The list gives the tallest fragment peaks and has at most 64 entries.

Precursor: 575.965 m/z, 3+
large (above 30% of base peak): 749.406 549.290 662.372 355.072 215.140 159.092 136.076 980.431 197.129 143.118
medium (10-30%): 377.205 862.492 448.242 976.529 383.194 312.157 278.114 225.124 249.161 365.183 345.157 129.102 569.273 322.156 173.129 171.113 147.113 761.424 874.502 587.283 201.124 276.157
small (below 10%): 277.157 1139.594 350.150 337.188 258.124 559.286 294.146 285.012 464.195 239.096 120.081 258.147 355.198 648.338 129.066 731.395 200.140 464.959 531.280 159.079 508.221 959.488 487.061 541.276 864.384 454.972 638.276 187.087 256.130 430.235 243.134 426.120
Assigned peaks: y1-H2O (129.10); Y immonium (136.08); y1 (147.11); W immonium (159.09); int(IS-CO) (173.13); int(IS) (201.12); a2 (215.14); b2-H2O (225.12); b2 (243.13); int(AW) (258.12); y2-H2O (258.15); y2 (276.16); int(YN) (278.11); b3-H2O (312.16); int(WY-CO) (322.16); int(SAW) (345.16); int(WY) (350.15); y3 (377.21); b4-H2O (383.19); y4-H2O (430.24); y4 (448.24); int(WYN) (464.20); int(SAWY) (508.22); y5-H2O (531.28); y5 (549.29); a5 (559.29); b5-H2O (569.27); b5 (587.28); y6 (662.37); y7-H2O (731.40); y7 (749.41); y8 (862.49); b7 (864.38); y9 (976.53); y10 (1139.59)
Assignment: EISAWYNLSITATEK - 0.99
PTMs: none
Elemental formula: C78H120N18O26
Intensity explained: 69%
Cleavages seen: 11 of 14
Organism: Homo sapiens

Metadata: The sample is from Homo sapiens. Digested with trypsin. Method used for fragmentation: HCD.